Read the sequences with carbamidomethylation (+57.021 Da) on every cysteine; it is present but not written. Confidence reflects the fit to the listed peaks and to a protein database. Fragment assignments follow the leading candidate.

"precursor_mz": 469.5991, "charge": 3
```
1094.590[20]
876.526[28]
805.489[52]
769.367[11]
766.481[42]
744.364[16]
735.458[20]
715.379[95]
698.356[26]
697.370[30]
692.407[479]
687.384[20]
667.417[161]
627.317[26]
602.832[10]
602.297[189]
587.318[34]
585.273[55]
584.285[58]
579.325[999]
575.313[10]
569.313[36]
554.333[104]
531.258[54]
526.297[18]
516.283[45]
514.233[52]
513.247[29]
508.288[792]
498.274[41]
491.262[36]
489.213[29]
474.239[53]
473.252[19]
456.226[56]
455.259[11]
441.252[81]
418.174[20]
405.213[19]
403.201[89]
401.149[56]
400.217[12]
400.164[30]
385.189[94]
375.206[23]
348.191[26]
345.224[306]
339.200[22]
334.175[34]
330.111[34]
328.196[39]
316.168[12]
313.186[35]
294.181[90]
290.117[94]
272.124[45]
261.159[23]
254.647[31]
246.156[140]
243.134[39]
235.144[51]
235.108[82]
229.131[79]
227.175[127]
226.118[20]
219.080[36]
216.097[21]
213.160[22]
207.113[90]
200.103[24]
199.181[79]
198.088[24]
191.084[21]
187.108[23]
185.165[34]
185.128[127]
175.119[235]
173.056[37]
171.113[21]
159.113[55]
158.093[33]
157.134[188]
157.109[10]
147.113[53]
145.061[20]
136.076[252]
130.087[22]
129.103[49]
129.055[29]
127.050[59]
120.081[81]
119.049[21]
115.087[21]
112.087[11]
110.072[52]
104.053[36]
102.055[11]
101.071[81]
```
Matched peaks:
imm Q 101.071
imm M 104.053
imm R-NH3 112.087
imm Y 136.076
y1-H2O 157.109
a2 157.134
y1-NH3 158.093
internal VA 171.113
y1 175.119
b2 185.128
internal SM-CO 191.084
internal QS-H2O 198.088
internal IL-CO 199.181
internal AQ 200.103
internal AY-CO 207.113
internal QS 216.097
internal SM 219.080
internal IL 227.175
y2-NH3 229.131
internal AY 235.108
y2 246.156
y4 2+ 254.647
internal SMA 290.117
b3 313.186
internal MAI 316.168
y3-NH3 328.196
internal AYV 334.175
y3 345.224
internal LAY 348.191
b4 400.217
internal SMAI 403.201
internal AYVA 405.213
internal AQSM 418.174
y4-NH3 491.262
y4 508.288
b5-H2O 513.247
b5-NH3 514.233
b5 531.258
y5 579.325
b6-H2O 584.285
b6-NH3 585.273
b6 602.297
y11-H2O 2+ 602.832
a7 687.384
y6 692.407
b7-H2O 697.370
b7-NH3 698.356
b7 715.379
y7 805.489
y8 876.526
y10 1094.590
Top hit: LAQSMAILAYVAR
Confidence: very high, 99%
Modifications: none
Error: +0.2 ppm
Explained intensity: 74%
Backbone bonds with an ion: 11 of 12
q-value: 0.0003
Organism: Nematostella vectensis
Observed mass: 1405.775 Da

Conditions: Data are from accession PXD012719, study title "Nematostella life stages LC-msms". Taxon: Nematostella vectensis. The proteins had been digested by trypsin. The mass spectrometer used for acquisition was Q Exactive. Multiply charged fragments may be listed at their singly charged m/z, since the data were charge-deconvoluted.